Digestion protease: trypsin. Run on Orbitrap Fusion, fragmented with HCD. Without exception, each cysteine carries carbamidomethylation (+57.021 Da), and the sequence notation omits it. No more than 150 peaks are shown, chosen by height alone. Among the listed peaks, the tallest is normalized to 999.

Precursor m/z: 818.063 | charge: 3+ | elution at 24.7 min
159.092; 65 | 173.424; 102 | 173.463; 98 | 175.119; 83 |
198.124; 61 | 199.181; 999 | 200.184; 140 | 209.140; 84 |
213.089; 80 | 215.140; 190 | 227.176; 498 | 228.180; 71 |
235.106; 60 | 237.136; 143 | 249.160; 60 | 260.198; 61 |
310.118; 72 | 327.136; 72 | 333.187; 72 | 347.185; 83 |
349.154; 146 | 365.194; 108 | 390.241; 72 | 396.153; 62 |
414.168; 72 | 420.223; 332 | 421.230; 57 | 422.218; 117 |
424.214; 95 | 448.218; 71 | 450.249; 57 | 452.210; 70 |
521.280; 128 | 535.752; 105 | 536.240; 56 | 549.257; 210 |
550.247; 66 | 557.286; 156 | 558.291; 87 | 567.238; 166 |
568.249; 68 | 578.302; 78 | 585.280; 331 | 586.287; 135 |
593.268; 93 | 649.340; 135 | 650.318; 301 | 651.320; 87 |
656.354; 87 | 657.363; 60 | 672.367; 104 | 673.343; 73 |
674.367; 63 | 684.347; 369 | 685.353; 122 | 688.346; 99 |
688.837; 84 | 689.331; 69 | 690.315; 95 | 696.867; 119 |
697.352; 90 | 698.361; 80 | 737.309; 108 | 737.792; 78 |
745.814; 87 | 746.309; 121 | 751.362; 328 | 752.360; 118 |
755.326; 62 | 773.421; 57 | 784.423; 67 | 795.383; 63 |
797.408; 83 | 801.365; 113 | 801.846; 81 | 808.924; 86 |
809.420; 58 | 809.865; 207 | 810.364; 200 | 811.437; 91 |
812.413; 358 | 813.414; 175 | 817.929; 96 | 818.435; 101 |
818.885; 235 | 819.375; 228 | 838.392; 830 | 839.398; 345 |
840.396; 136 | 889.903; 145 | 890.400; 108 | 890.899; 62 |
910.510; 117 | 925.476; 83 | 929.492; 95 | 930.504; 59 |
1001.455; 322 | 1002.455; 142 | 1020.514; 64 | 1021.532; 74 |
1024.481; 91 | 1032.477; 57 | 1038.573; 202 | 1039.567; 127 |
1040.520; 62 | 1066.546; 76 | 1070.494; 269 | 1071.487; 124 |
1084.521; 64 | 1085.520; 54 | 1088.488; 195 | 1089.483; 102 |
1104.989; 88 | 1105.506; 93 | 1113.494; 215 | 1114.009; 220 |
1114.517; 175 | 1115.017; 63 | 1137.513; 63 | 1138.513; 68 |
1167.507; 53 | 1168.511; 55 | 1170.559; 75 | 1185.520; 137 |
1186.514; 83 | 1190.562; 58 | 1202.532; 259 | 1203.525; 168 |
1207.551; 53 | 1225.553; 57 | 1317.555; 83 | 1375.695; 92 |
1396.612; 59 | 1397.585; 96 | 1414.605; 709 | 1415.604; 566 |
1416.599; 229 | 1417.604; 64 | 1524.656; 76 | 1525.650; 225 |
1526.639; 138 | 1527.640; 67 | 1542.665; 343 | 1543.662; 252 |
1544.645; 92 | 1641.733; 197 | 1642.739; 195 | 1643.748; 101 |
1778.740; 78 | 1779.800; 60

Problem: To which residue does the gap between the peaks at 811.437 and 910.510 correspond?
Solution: Taking the difference yields 99.073, in agreement with valine (V), residue mass 99.068.

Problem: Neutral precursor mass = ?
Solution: With 1.00728 as the proton mass, (m/z − 1.00728) × 3 = 2451.167 Da.

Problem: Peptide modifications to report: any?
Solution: Nope.

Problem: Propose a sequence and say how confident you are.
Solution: ILYANVHVQPDNSYSTTESGTR
Posterior probability: 99%

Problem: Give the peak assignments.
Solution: 199.18 -> a2, 838.39 -> y8, 1414.61 -> y13, 1415.60 -> y13 13C, 227.18 -> b2, 839.40 -> y8 13C, 1542.67 -> y14, 420.22 -> y4, 751.36 -> y7, 1001.46 -> y9, 650.32 -> y6, 1202.53 -> y11, 1543.66 -> y14 13C, 1416.60 -> y13 13C2, 1525.65 -> y14-NH3, 1113.49 -> y20++, 549.26 -> y5, 1038.57 -> b9, 1641.73 -> y15, 1642.74 -> y15 13C, 1088.49 -> y10, 1203.53 -> y11 13C, 889.90 -> y16++, 237.14 -> internal VH, 1002.46 -> y9 13C, 200.18 -> a2 13C, 1185.52 -> y11-NH3, 840.40 -> y8 13C2, 1039.57 -> b9 13C, 752.36 -> y7 13C, 910.51 -> b8, 890.40 -> y16++ 13C, 365.19 -> internal HVQ, 1089.48 -> y10 13C, 1643.75 -> y15 13C2, 1397.59 -> y13-NH3, 811.44 -> b7, 1104.99 -> y20-NH3++, 651.32 -> y6 13C, 209.14 -> internal VH-CO, 1186.51 -> y11-NH3 13C, 175.12 -> y1, 1317.56 -> y12, 213.09 -> internal PD, 1524.66 -> y14-H2O, 1021.53 -> b9-NH3, 390.24 -> b3, 333.19 -> y3, 448.22 -> internal YANV, 228.18 -> b2 13C, 1417.60 -> y13 13C3, 890.90 -> y16++ 13C2, 235.11 -> internal YA, 1396.61 -> y13-H2O, 421.23 -> y4 13C, 450.25 -> internal NVHV, 536.24 -> y10-NH3++

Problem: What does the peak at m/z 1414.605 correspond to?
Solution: m/z 1414.605 is y13: the last 13 residues (PDNSYSTTESGTR), charge 1+.

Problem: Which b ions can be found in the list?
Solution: b2, b3, b7, b8 and b9.